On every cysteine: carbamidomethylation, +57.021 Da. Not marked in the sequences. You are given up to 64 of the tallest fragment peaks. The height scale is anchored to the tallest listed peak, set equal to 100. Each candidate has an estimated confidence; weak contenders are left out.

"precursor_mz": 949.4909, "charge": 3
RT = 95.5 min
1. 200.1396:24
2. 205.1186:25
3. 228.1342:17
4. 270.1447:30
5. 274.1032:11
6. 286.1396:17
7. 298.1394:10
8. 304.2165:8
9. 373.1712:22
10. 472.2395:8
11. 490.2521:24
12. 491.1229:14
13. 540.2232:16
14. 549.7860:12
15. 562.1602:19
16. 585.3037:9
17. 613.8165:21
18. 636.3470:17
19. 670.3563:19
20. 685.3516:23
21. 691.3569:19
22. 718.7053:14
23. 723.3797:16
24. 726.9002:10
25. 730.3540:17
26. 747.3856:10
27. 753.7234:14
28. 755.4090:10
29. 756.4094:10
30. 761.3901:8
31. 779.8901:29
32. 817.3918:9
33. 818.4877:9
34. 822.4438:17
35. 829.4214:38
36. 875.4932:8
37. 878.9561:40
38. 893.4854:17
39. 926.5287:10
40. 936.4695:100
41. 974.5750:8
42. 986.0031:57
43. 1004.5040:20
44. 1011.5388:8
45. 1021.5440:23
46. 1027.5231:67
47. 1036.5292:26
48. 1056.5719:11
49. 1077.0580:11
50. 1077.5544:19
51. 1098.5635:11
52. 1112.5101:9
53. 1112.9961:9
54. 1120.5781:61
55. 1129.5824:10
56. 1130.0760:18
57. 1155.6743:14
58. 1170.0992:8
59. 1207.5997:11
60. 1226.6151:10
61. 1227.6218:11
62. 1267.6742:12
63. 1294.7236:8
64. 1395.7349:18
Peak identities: 205.1186 = y2, 490.2521 = y5, 540.2232 = b5, 730.3540 = b14++, 779.8901 = b15++, 829.4214 = b16++, 878.9561 = b17++, 936.4695 = b18++, 986.0031 = b19++, 1036.5292 = b20++, 1129.5824 = b22++, 373.1712 = y4-H2O, 472.2395 = y5-H2O, 1027.5231 = b20-H2O++, 1077.0580 = b21-H2O++, 1120.5781 = b22-H2O++, 1170.0992 = b23-H2O++, 274.1032 = internal GES, 286.1396 = internal VGE, 1077.5544 = b21-H2O++ M+1, 1130.0760 = b22++ M+1
Peptide candidates:
#1 MVGDHPVSVALHTDVVVDVTVSVVGESV (prob. 90%)
Modified residues: none | Mass error: -0.8 ppm | Share of listed intensity explained: 52% | Residues whose order the peaks leave open: M1-H5, P6-D14, V21-S22, V24-E26, S27-V28

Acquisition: This sample is of Cupriavidus necator H16 origin. Bead-beating lysis in urea/TEAB, DTT reduction, chloroacetamide alkylation, Lys-C and trypsin digestion, SPE cleanup; nanoLC C18 (50 cm) 90 min gradient on Q Exactive HF, data-dependent top-8 acquisition, label-free. Recorded for this sample: strain: H16 (DSM 428); genome: GCA_000009285.2; material: whole cells; setting: chemostat steady state; medium: minimal medium, ammonium limitation (fructose carbon source); dilution rate: 0.20 per hour. The sample was digested using trypsin. Acquired on Q Exactive HF with HCD.